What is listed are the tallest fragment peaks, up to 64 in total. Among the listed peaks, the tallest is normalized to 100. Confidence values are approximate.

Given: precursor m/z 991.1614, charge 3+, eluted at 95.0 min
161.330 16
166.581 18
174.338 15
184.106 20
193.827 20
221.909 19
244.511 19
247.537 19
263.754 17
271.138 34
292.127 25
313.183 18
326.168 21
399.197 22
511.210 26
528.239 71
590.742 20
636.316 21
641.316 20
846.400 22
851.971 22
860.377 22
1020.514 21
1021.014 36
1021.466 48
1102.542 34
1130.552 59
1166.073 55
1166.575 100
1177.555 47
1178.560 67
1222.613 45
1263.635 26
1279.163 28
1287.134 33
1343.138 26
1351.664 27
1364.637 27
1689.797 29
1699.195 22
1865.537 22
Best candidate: [Carbamidomethyl]-VNQELAGYTGGDVSFIKEDFELQLNK, doubtful
Peak identities: 1020.514 is y18 2+ | 1130.552 is y20 2+ | 1166.073 is y21 2+ | 1222.613 is y22 2+ | 1287.134 is y23 2+ | 271.138 is b2 | 399.197 is b3 | 528.239 is b4 | 641.316 is b5 | 511.210 is b4-NH3 | 292.127 is int(AGY) | 1021.014 is y18 2+ M+1 | 1166.575 is y21 2+ M+1

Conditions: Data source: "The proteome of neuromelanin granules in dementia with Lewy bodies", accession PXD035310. The material is from Homo sapiens. The peptides come from proteins digested with trypsin. Note that the data were acquired on Orbitrap Fusion Lumos with HCD fragmentation.